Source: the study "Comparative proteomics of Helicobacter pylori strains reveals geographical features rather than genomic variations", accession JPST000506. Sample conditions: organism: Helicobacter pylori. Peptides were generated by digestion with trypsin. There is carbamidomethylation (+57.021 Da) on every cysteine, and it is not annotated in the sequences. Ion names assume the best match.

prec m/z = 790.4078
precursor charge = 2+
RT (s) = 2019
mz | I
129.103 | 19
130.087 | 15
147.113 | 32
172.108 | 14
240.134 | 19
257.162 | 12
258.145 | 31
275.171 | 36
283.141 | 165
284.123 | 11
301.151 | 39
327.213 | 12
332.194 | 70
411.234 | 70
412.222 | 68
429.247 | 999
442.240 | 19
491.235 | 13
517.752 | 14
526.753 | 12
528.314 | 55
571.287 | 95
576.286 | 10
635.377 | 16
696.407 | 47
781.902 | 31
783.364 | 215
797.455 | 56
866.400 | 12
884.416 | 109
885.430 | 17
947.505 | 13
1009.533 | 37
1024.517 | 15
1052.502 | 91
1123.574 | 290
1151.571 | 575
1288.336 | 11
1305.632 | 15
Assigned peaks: 129.10 y1-18, 130.09 y1-17, 147.11 y1, 257.16 y2-18, 258.15 y2-17, 275.17 y2, 283.14 PGQ internal, 327.21 b3, 332.19 y3, 411.23 y4-18, 412.22 y4-17, 429.25 y4, 442.24 b4, 491.24 b9^2+, 517.75 b10-18^2+, 526.75 b10^2+, 528.31 y5, 571.29 b5, 576.29 b11^2+, 696.41 y7, 781.90 p-17^2+, 783.36 b7, 797.46 y8, 866.40 b8-18, 884.42 b8, 1009.53 y10, 1052.50 b10, 1123.57 a11, 1151.57 b11, 1305.63 b13
Candidate sequences:
- GLRDEPDTPAVPGQK [0.99]
Mods: none; Calculated monoisotopic mass: 1578.8002 Da; Precursor error: +0.5 ppm; Share of listed intensity explained: 95%